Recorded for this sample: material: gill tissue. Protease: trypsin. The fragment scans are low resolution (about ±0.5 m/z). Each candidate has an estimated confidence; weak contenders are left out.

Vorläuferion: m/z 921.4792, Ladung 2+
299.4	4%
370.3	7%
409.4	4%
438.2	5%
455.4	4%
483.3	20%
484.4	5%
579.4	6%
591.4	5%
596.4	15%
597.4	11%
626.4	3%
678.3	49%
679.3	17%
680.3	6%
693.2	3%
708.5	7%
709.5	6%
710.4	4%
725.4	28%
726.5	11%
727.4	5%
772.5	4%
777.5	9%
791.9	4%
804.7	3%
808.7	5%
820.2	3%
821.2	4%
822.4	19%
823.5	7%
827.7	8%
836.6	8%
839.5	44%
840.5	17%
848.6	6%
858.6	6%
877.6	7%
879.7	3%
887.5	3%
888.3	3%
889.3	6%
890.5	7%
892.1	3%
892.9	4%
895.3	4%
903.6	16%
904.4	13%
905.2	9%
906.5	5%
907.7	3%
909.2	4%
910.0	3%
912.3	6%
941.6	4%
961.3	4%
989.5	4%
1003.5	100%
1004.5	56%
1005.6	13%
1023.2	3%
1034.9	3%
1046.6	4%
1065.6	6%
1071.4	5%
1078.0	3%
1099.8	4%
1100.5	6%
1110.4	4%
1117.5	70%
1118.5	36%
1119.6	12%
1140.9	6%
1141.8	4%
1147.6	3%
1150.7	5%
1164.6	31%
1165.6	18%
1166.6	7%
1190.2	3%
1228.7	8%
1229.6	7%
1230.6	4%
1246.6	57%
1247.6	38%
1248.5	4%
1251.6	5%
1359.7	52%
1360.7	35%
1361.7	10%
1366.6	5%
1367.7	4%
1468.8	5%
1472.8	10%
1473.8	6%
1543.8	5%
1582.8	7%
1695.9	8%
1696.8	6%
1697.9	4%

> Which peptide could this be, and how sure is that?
{"VAQAILENPEVSDTDIK": 0.99}

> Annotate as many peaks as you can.
591.4 -> y5, 678.3 -> y6, 777.5 -> y7, 906.5 -> y8, 1003.5 -> y9, 1117.5 -> y10, 1246.6 -> y11, 1359.7 -> y12, 1472.8 -> y13, 1543.8 -> y14, 772.5 -> y14²⁺, 836.6 -> y15²⁺, 370.3 -> b4, 483.3 -> b5, 596.4 -> b6, 725.4 -> b7, 839.5 -> b8, 1065.6 -> b10, 1164.6 -> b11, 1251.6 -> b12, 1366.6 -> b13, 1582.8 -> b15, 1695.9 -> b16, 1100.5 -> y10-NH3, 827.7 -> y15-H2O²⁺, 579.4 -> b6-NH3, 708.5 -> b7-NH3, 822.4 -> b8-NH3, 1147.6 -> b11-NH3, 455.4 -> a5, 484.4 -> b5 isotope, 679.3 -> y6 isotope, 726.5 -> b7 isotope, 823.5 -> b8-NH3 isotope, 840.5 -> b8 isotope, 1004.5 -> y9 isotope, 1118.5 -> y10 isotope, 1165.6 -> b11 isotope, 1247.6 -> y11 isotope, 1360.7 -> y12 isotope, 1367.7 -> b13 isotope, 1473.8 -> y13 isotope, 1696.8 -> b16 isotope

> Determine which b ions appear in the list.
b4, b5, b6, b7, b8, b10, b11, b12, b13, b15 and b16.

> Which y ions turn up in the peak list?
y5, y6, y7, y8, y9, y10, y11, y12, y13, y14 and y15.